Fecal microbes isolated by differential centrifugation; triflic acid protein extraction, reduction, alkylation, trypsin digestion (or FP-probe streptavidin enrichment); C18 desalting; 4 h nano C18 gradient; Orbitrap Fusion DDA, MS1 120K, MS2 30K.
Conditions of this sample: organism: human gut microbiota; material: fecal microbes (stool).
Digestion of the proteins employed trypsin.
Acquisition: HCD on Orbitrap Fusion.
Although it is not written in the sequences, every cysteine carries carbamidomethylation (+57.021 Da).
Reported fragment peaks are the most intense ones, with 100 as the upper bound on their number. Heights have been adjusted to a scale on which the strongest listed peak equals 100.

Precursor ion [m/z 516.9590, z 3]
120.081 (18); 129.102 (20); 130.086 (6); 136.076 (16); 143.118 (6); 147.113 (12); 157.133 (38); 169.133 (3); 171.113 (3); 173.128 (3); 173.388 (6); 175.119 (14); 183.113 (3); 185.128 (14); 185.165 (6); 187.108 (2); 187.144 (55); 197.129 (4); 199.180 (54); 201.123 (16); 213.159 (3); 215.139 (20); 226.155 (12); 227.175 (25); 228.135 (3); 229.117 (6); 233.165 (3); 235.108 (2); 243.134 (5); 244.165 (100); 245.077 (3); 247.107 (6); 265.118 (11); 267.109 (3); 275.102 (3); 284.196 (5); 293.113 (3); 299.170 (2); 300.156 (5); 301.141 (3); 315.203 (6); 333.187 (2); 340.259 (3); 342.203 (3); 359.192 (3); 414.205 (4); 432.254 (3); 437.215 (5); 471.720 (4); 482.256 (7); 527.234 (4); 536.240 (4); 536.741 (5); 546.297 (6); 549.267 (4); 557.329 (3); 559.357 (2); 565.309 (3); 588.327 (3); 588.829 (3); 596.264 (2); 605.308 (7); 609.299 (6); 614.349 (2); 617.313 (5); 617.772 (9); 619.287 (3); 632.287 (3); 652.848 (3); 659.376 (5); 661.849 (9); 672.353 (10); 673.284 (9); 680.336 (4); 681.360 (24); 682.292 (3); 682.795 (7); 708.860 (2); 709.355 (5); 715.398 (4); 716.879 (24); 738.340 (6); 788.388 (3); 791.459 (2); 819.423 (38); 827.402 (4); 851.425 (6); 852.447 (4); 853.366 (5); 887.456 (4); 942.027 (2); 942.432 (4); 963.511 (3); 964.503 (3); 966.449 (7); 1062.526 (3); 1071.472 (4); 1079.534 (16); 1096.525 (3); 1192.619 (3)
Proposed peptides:
  LLLLDEHTAALDPK	95%
Mods: none | Chemical formula: C70H117N17O22 | Monoisotopic mass: 1547.8559 Da | Precursor mass error: -0.5 ppm | Stretches of unproven order: D5-H7, A9-L11
Interpreted peaks: 129.102: y1-18, 130.086: y1-17, 147.113: y1, 199.180: a2, 226.155: y2-18, 227.175: b2, 244.165: y2, 300.156: internal ALD, 340.259: b3, 342.203: internal LLD, 359.192: y3, 605.308: y11^2+, 614.349: y6, 652.848: y12-18^2+, 661.849: y12^2+, 715.398: y7, 1096.525: y10